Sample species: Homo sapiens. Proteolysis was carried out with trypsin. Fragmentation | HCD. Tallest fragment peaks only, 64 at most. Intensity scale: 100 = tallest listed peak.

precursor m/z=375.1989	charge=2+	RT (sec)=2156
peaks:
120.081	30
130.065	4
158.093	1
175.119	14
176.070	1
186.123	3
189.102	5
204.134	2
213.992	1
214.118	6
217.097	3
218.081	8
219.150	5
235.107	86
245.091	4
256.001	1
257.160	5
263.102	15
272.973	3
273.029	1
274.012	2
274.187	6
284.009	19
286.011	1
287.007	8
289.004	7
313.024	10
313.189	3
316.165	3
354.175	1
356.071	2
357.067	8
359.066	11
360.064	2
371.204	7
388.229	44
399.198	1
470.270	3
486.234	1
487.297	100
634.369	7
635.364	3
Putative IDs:
1) DFVNVR, 0.99
Precursor mass error: -4.7 ppm
Share of listed intensity explained: 74%
Bond coverage: 5 of 5
Protein: StAR-related lipid transfer protein 3 (STARD3, Q14849)
Position in protein: 346-351
Protein's organism: Homo sapiens
Precursor neutral mass: 748.383 Da
Stretches of unproven order: none
Peak annotations: 120.081 imm F; 158.093 y1-NH3+; 175.119 y1+; 186.123 internal VN-CO; 214.118 internal VN; 235.107 a2+; 245.091 b2-H2O+; 257.160 y2-NH3+; 263.102 b2+; 274.187 y2+; 313.189 internal VNV; 371.204 y3-NH3+; 388.229 y3+; 470.270 y4-NH3+; 487.297 y4+; 634.369 y5+